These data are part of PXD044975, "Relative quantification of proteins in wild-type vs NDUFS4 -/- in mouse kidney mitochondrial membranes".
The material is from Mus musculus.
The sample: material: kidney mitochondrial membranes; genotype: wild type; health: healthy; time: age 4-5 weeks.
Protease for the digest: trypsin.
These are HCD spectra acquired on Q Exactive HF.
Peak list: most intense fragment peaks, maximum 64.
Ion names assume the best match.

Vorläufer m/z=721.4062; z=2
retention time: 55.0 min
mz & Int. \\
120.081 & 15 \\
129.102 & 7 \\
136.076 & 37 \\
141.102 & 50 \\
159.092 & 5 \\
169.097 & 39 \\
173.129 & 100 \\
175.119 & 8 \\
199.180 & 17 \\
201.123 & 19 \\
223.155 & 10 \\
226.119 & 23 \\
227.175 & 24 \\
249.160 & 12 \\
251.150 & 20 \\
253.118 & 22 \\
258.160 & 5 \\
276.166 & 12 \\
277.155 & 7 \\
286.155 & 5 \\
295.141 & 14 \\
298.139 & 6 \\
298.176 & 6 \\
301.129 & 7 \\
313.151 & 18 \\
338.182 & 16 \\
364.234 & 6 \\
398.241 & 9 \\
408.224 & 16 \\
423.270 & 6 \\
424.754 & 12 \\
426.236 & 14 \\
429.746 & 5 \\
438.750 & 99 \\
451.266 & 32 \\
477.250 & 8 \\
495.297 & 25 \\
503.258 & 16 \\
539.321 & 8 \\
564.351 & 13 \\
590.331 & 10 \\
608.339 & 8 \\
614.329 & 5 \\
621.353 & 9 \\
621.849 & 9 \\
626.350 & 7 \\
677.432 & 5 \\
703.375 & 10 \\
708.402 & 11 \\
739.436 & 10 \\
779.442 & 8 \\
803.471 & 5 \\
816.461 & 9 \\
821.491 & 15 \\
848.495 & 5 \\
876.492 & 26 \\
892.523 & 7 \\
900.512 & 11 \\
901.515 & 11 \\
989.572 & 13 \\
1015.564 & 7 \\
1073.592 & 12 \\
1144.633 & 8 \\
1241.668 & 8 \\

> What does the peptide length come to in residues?
14 residues long.

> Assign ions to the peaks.
173.129 (a2), 136.076 (imm Y), 451.266 (internal ISLH), 226.119 (internal PAG), 253.118 (y2), 201.123 (b2), 313.151 (internal PAGS), 408.224 (b5-H2O), 338.182 (internal SLH), 503.258 (y4), 426.236 (b5), 1073.592 (y10), 703.375 (y6), 739.436 (b8), 621.849 (y12²⁺+i), 398.241 (a5), 621.353 (y12²⁺), 816.461 (y7), 608.339 (b7-H2O), 539.321 (internal PAGSLI), 1144.633 (y11), 626.350 (b7), 298.176 (b3), 364.234 (internal LHI)

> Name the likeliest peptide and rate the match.
1. SLPAGSLISLHIYA [0.99]

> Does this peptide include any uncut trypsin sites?
No.

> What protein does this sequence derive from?
Cytochrome P450 4B1 (Cyp4b1, Q64462), residues 398 to 411.

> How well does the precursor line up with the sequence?
The m/z should be 721.4061 in theory, so the error is +0.1 ppm.